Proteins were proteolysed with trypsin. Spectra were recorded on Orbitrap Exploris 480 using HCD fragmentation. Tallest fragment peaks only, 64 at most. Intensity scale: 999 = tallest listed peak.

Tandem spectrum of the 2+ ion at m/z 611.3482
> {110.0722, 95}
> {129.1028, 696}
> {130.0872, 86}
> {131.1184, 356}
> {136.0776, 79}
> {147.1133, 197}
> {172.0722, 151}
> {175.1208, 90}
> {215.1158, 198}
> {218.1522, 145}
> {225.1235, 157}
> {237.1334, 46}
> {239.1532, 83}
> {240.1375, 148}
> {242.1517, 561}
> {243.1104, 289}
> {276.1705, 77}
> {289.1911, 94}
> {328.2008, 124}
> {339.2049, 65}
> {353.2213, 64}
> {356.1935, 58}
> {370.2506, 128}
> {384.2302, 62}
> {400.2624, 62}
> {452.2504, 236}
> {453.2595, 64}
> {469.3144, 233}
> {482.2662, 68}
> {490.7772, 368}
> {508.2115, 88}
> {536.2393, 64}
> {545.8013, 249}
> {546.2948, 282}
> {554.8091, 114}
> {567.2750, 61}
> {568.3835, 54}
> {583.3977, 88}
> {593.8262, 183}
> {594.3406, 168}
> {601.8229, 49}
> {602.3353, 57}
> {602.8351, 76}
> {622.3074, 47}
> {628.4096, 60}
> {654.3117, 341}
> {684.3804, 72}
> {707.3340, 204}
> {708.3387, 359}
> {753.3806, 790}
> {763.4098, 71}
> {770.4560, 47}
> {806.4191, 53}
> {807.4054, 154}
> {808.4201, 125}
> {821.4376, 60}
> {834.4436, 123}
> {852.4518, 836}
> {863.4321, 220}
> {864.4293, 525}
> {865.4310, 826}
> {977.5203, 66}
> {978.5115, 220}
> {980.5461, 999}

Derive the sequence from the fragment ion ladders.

A precursor at m/z 611.3482 with charge 2+ means a neutral mass of 1220.682 Da.

Here is the y series, read from the C-terminus and starting from water plus a proton (19.018):
y1 147.1133: +128.0955 = K
y2 218.1522: +71.0389 = A
y3 289.1911: +71.0389 = A
y4 452.2504: +163.0593 = Y
y5 567.2750: +115.0246 = D
y6 654.3117: +87.0367 = S
y7 753.3806: +99.0689 = V
y8 852.4518: +99.0712 = V
y9 980.5461: +128.0943 = K
Step from the final y ion to the whole peptide (MH+): 241.14 = a gap that may be L/I + Q (this step gives no order)

b ladder, read from the N-terminal end, beginning with a proton (1.007):
b2 242.1517: +241.1444 = a gap that may be L/I + Q (this step gives no order)
b3 370.2506: +128.0989 = K
b4 469.3144: +99.0638 = V
b5 568.3835: +99.0691 = V
b7 770.4560: +202.0725 = a gap that may be A + M, or C + V, or D + S (this step gives no order)

So far the sequence reads [241.1444 Da]KVVSDYAAK, with masses in place of the unread parts.

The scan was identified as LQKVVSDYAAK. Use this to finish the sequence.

The gap of 241.1444 is LQ, calculated 241.143.
Its calculated mass is 1220.676 Da, and the precursor gives 1220.682.

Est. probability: 0.99
Interpreted peaks: 129.10 = y1-H2O, 130.09 = y1-NH3, 136.08 = immonium Y, 147.11 = y1, 218.15 = y2, 225.12 = b2-NH3, 242.15 = b2, 289.19 = y3, 353.22 = b3-NH3, 370.25 = b3, 452.25 = y4, 469.31 = b4, 482.27 = y9-NH3++, 490.78 = y9++, 545.80 = y10-H2O++, 546.29 = y10-NH3++, 554.81 = y10++, 567.28 = y5, 568.38 = b5, 602.34 = precursor-H2O++, 602.84 = precursor-NH3++, 654.31 = y6, 753.38 = y7, 770.46 = b7, 834.44 = y8-H2O, 852.45 = y8, 980.55 = y9
Probably co-isolated: GGGALGVSQSETR/2 at m/z 609.81, with 172.07 = b3, 175.12 = y1, 243.11 = b4, 276.17 = y2, 356.19 = b5, 707.33 = y6, 863.43 = y8